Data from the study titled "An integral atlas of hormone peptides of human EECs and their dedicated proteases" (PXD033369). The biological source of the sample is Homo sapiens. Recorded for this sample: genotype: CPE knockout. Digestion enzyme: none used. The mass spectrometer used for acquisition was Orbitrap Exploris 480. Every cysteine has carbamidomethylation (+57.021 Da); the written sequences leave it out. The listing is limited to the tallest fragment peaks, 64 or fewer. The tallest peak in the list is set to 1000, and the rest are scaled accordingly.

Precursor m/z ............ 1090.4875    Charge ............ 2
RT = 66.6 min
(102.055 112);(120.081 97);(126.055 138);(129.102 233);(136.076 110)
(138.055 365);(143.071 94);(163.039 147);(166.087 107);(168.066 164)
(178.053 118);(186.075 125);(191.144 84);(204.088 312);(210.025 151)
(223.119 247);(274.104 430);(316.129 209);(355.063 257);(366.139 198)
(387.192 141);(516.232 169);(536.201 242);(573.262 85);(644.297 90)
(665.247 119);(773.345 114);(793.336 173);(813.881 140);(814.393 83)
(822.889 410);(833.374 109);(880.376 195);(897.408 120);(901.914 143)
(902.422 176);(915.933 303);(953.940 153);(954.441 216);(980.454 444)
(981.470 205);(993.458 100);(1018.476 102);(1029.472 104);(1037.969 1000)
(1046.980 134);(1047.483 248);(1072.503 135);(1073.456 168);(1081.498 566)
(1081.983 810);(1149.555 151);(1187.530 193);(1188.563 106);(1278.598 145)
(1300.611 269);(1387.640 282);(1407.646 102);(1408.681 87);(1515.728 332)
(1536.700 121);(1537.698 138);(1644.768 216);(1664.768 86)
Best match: SGELEQEEERLSKEWEDS
Estimated confidence: 0.99
Next best: none in contention
Modified residues: none
Molecular formula: C90H138N24O39
Mass error: +2.4 ppm
Intensity explained: 68%
Backbone bonds with an ion: 17 of 17
Organism: Homo sapiens
Residues whose order the peaks leave open: none
Assigned peaks:
102.055: imm(E)
274.104: b3
316.129: internal EW
387.192: b4
516.232: b5
536.201: y4
644.297: b6
665.247: y5
773.345: b7
793.336: y6
813.881: b14-H2O++
814.393: b14-NH3++
822.889: b14++
880.376: y7
897.408: y14++
915.933: b15++
953.940: y15++
954.441: y15++ isotope
980.454: b16++
993.458: y8
1018.476: y16++
1029.472: b17-NH3++
1037.969: b17++
1046.980: y17++
1047.483: y17++ isotope
1081.498: parent-H2O++
1081.983: parent-NH3++
1149.555: y9
1187.530: b10
1278.598: y10
1300.611: b11
1387.640: b12
1407.646: y11
1515.728: b13
1536.700: y12
1537.698: y12 isotope
1644.768: b14
1664.768: y13